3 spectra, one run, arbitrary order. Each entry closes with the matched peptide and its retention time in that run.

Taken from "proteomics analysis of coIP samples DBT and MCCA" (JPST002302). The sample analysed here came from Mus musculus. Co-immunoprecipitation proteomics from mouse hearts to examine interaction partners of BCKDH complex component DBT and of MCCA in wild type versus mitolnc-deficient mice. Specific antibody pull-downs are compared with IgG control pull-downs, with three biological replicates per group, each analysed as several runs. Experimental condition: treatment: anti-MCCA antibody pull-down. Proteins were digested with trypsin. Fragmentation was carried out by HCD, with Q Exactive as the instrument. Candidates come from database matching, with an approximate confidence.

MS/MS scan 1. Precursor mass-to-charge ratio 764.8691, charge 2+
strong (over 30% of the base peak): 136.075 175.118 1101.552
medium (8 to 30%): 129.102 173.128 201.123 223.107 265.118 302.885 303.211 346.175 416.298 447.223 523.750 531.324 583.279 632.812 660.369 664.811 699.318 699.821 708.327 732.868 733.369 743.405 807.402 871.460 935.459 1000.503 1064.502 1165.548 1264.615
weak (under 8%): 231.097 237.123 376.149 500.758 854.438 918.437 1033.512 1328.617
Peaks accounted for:
* 175.118 = y1 +R
* 303.211 = y2 +K
* 416.298 = y3 +L
* 531.324 = y4 +D
* 660.369 = y5 +E
* 807.402 = y6 +M(ox)
* 935.459 = y7 +Q
* 1064.502 = y8 +Q(deam)
* 1165.548 = y9 +T
* 583.279 = y9(2+)
* 1328.617 = y10 +Y
* 664.811 = y10(2+)
* 708.327 = y11(2+) +S
* 201.123 = b2 +LS
* 743.405 = y6-64
* 871.460 = y7-64
* 918.437 = y7-17
* 1000.503 = y8-64
* 523.750 = y8-18(2+)
* 1101.552 = y9-64
* 1264.615 = y10-64
* 632.812 = y10-64(2+)
* 699.318 = y11-18(2+)
* 699.821 = y11-17(2+)
* 346.175 = b3-18
* 447.223 = b4-18
* 173.128 = a2
* 732.868 = parent-64(2+)
* 231.097 = internal TQ(deam)
* 237.123 = internal YT-28
* 265.118 = internal YT
* 136.075 = imm. Y
* 733.369 = parent-64(2+) isotope
Top hit: LSYTQ(deam)QM(ox)EDLKR [near certain, 98%]
Elution time: 11.8 minutes

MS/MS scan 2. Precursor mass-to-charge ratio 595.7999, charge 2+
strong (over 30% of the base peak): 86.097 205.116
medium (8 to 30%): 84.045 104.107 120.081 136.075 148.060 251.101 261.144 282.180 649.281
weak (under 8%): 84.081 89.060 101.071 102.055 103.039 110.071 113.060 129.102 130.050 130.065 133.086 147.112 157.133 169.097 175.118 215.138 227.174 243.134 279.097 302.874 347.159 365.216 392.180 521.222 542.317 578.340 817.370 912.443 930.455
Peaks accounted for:
* 148.060 = y1 +E
* 261.144 = y2 +L
* 542.317 = y5 +PAI
* 279.097 = b2 +N(deam)Y
* 392.180 = b3 +L
* 521.222 = b4 +E
* 649.281 = b5 +Q
* 817.370 = b7 +PA
* 930.455 = b8 +I
* 130.050 = y1-18
* 243.134 = y2-18
* 912.443 = b8-18
* 251.101 = a2
* 169.097 = internal PA
* 227.174 = internal IL
* 282.180 = internal PAI
* 84.045 = imm. E-18
* 86.097 = imm. L/I
* 101.071 = imm. Q
* 102.055 = imm. E
* 136.075 = imm. Y
Top hit: N(deam)YLEQPAILE [near certain, 98%]
Elution time: 30.5 minutes

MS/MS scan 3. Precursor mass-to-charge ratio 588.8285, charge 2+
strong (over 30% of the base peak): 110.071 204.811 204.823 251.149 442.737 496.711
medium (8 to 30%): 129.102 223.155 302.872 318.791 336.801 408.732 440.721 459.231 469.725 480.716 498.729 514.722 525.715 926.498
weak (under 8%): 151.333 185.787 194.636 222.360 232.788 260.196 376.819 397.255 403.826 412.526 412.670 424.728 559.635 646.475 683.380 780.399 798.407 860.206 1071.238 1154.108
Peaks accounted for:
* 260.196 = y2 +LK
* 397.255 = y3 +H
* 683.380 = y6 +SQA
* 798.407 = y7 +N(deam)
* 926.498 = y8 +K
* 251.149 = b2 +HL
* 780.399 = b7
* 459.231 = b8(2+) +H
* 129.102 = y1-18
* 223.155 = a2
* 110.071 = imm. H
Top hit: HLKN(deam)SQAHLK [very likely, 95%]
Elution time: 5.1 minutes